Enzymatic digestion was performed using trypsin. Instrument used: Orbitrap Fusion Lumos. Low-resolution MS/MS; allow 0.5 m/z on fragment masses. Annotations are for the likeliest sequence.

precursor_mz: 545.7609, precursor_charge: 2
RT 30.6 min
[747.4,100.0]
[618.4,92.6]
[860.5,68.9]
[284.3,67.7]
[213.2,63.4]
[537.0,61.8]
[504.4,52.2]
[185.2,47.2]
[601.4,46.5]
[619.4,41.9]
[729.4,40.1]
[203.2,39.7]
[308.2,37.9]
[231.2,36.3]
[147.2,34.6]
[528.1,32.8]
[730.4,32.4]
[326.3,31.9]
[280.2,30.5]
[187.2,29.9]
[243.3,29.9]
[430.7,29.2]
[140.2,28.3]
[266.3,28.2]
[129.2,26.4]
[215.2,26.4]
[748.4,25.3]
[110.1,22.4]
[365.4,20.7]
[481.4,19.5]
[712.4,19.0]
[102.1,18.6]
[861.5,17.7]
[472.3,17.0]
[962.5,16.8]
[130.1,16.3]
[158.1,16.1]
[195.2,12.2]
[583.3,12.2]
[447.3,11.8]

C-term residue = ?
Lysine [K].

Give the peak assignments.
[(147.2, "y1 +K"), (284.3, "y2 +H"), (447.3, "y3 +Y"), (504.4, "y4 +G"), (618.4, "y5 +N"), (747.4, "y6 +E"), (860.5, "y7 +L"), (430.7, "y7 2+"), (481.4, "y8 2+ +T"), (231.2, "b2 +ET"), (129.2, "y1-H2O"), (266.3, "y2-H2O"), (365.4, "y6-H2O 2+"), (472.3, "y8-H2O 2+"), (213.2, "b2-H2O"), (326.3, "b3-H2O"), (102.1, "a1"), (203.2, "a2"), (537.0, "precursor-H2O 2+"), (110.1, "immonium H"), (619.4, "y5 iso1"), (748.4, "y6 iso1"), (861.5, "y7 iso1")]

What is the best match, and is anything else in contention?
ETLENGYHK [0.99]